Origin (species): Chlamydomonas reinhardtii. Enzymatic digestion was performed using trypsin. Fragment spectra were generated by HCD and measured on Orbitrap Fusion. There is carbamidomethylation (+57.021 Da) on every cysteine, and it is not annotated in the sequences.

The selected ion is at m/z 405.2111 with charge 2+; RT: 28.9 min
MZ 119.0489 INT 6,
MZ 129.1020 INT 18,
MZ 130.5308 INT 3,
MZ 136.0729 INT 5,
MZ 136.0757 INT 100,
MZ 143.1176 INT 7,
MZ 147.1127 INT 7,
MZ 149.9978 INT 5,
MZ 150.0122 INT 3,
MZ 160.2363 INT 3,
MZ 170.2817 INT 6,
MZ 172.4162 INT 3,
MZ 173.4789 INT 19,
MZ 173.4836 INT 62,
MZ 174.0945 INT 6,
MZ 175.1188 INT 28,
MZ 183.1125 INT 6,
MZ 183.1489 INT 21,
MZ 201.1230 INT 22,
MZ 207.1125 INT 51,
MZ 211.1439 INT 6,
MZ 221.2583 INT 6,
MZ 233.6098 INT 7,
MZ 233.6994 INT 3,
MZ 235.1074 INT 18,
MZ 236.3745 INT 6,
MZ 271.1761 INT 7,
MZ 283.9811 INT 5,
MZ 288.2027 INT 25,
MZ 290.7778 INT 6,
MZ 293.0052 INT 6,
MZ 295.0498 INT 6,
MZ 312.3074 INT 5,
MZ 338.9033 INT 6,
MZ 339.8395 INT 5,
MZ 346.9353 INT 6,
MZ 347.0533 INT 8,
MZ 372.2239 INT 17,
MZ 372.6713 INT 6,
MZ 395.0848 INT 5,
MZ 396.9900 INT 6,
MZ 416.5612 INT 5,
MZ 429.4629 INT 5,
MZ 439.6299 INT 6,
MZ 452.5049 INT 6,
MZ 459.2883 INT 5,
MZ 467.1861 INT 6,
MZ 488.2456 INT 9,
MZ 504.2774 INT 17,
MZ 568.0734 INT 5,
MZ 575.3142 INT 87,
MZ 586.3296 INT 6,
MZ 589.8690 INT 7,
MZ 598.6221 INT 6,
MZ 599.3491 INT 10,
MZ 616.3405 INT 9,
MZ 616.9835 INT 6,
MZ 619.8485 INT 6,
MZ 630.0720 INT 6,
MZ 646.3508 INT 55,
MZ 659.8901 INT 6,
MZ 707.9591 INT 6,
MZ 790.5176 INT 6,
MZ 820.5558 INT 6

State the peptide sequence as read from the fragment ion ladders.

With m/z 405.2111 and charge 2+, the precursor has a neutral mass of 808.408 Da.

y series, reading in from the C-terminus, initial value water plus a proton (19.018):
y1 175.1188: +156.1010 = R
y2 288.2027: +113.0839 = L/I
y4 504.2774: +216.0747 = maybe D + T, or E + S; order not shown
y5 575.3142: +71.0368 = A
y6 646.3508: +71.0366 = A
Gap between the last y ion and the whole peptide (MH+): 163.06 = Y

Together the steps give YAA(216.0747 Da)LR, with each open stretch written as its mass. Leu and Ile weigh the same, so both are written L.

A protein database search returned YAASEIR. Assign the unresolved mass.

SE weighs 216.075, for the gap of 216.0747.
The whole peptide comes to 808.408 Da, against 808.408 measured.

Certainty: confident, 98%
Labelled peaks: imm. Y (136.08), y1 (175.12), a2 (207.11), b2 (235.11), y2-NH3 (271.18), y2 (288.20), y4 (504.28), y5 (575.31), y6 (646.35)